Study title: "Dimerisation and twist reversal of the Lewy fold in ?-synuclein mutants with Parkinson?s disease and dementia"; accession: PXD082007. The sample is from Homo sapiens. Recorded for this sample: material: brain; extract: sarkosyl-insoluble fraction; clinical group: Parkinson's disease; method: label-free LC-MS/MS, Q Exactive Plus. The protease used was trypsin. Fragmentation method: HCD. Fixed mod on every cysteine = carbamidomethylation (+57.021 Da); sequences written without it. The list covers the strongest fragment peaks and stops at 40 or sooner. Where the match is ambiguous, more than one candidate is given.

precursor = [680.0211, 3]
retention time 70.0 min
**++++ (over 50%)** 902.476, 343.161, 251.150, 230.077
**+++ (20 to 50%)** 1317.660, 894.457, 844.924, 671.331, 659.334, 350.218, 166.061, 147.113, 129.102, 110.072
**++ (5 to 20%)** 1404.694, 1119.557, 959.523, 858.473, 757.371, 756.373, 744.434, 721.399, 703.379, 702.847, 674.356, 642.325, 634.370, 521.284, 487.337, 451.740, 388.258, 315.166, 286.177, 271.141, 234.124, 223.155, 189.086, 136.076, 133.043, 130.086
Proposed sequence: LHVGNISPTCTNQELRAK
Reliability: 99%
Mods: only the fixed ones | Monoisotopic mass: 2037.0426 Da | Precursor mass error: -0.5 ppm | Cleavages seen: 12 of 17 | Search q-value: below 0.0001 | From protein: RNA-binding protein 4B (RBM4B, Q9BQ04) | Residues: 80-97 | Taxon: Homo sapiens
Peaks accounted for:
ion	m/z
b9-NH3+	902.476
b2+	251.150
y1-H2O+	129.102
y16++	894.457
y11++	659.334
y1+	147.113
y15++	844.924
y11+	1317.660
b3+	350.218
H immonium	110.072
y17+++	642.325
int NIS	315.166
y12++	702.847
a2+	223.155
b7+	721.399
b9-NH3++	451.740
b6+	634.370
y9+	1119.557
y12+	1404.694
y8+	959.523
y7+	858.473
y6+	744.434
y1-NH3+	130.086
b5+	521.284
y4+	487.337
int VGN	271.141
C(cam) immonium	133.043